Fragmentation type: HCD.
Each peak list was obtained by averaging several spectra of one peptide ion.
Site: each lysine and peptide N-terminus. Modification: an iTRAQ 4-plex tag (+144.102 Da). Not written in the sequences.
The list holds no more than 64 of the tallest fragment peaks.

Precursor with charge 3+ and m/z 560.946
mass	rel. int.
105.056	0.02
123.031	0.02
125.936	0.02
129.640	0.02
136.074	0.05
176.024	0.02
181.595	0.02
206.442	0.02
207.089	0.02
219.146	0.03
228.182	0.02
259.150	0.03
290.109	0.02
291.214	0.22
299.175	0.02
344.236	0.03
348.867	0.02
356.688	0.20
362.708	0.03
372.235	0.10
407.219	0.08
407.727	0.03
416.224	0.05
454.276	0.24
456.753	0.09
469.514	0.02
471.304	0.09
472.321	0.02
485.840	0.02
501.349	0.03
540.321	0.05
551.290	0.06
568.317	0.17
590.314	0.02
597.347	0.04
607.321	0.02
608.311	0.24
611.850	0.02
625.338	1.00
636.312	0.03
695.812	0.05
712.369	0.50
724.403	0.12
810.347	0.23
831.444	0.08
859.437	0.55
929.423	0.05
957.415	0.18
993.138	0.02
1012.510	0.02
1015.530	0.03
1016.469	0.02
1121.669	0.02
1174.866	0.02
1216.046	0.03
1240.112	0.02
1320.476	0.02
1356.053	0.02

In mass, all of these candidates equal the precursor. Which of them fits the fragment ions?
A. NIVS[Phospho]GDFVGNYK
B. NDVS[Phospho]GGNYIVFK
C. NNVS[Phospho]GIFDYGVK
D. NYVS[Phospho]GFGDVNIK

Answer: A
Number of matched b and y ions: 11 for A, 2 for B, 2 for C and 2 for D.

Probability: 0.99
Peak assignments: 136.074: imm(Y), 259.150: b1, 291.214: y1, 344.236: a2, 362.708: y5^2, 372.235: b2, 454.276: y2, 471.304: b3, 540.321: b4-98, 551.290: y3-17, 568.317: y3, 597.347: b5-98, 607.321: y4-18, 608.311: y4-17, 625.338: y4, 712.369: b6-98, 724.403: y5, 810.347: b6, 859.437: b7-98, 929.423: a7, 957.415: b7, 1015.530: b9-98